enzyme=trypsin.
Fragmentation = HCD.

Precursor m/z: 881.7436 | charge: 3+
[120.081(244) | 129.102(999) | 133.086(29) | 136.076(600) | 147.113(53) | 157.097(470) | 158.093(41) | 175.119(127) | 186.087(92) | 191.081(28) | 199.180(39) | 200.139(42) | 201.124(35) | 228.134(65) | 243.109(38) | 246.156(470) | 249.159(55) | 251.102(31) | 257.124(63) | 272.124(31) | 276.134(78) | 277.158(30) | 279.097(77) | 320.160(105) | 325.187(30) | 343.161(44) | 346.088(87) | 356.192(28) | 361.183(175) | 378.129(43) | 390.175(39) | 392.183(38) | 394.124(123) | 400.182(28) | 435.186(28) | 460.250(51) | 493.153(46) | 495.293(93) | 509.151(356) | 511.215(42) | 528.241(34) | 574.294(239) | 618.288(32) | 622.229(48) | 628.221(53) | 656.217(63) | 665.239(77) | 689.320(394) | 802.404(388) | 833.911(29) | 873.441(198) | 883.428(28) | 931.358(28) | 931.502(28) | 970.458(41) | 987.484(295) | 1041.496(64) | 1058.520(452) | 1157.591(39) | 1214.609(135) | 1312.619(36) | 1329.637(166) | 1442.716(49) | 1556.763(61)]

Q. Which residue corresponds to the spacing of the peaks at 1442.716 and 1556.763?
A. Peak-to-peak difference 114.047; matches asparagine (N), residue mass 114.043.

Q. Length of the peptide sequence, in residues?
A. Peptide length = 23 residues.

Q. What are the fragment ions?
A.
y1 +R: 175.119
y2 +A: 246.156
y3 +D: 361.183
y4 +V: 460.250
y5 +N: 574.294
y6 +D: 689.320
y7 +L: 802.404
y8 +A: 873.441
y9 +N: 987.484
y10 +A: 1058.520
y11 +V: 1157.591
y12 +G: 1214.609
y13 +D: 1329.637
y14 +L: 1442.716
y15 +N: 1556.763
b1 +(carb)-I: 157.097
b2 +Y: 320.160
b3 +D: 435.186
b5 +DD: 665.239
y1-NH3: 158.093
y9-NH3: 970.458
y10-NH3: 1041.496
y13-NH3: 1312.619
y16-H2O++: 833.911
a1: 129.102
int AN: 186.087
int NL-CO: 200.139
int NL: 228.134
int QN: 243.109
int YD-CO: 251.102
int ANA: 257.124
int DGV: 272.124
int FQ: 276.134
int YD: 279.097
int NLD: 343.161
int DDD: 346.088
int QNL: 356.192
int DDF: 378.129
int FQN: 390.175
int YDD: 394.124
int NLDG: 400.182
int DDDF: 493.153
int YDDD: 509.151
imm(F): 120.081
imm(Y): 136.076

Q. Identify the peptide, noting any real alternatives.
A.
  (carb)-IYDDDFFQNLDGVANALDNVDAR - 0.90

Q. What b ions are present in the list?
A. b1, b2, b3 and b5.

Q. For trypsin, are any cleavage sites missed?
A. No missed sites.

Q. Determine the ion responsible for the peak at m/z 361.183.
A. The ion y3 accounts for m/z 361.183: the last 3 residues (DAR), charge 1+.